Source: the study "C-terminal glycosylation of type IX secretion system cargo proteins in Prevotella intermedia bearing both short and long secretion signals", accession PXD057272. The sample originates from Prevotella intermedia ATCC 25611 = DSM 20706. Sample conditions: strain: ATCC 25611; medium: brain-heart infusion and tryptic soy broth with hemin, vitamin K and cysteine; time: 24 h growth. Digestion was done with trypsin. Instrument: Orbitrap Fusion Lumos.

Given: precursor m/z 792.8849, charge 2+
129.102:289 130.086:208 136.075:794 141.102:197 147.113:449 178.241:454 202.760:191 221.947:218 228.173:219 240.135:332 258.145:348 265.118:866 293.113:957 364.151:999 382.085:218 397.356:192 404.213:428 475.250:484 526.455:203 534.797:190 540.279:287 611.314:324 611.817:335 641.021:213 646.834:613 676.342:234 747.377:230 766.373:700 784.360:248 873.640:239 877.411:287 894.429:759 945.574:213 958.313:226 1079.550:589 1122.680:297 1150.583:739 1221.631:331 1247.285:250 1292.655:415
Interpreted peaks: y1 +K 147.113; y4 +GAE 404.213; y5 +A 475.250; y7 +YQ 766.373; y8 +Q 894.429; y9 +K(+57.02) 1079.550; y9^2 540.279; y10 +A 1150.583; y11 +A 1221.631; y11^2 611.314; y12 +A 1292.655; y12^2 646.834; b2 +YE 293.113; b3 +A 364.151; y1-18 129.102; y1-17 130.086; y2-18 258.145; y8-17 877.411; a2 265.118; immonium Y 136.075; y11^2 M+1 611.817
Plausible peptides:
- YEAAAK(+57.02)QYQAGAEK 90%
Modifications: carbamidomethylation on K6
Molecular formula: C69H105N19O24
Intensity explained: 71%
Bonds covered: 9 of 13
Order not fixed by the main ion series: Y1-E2, Y8-Q9, G11-E13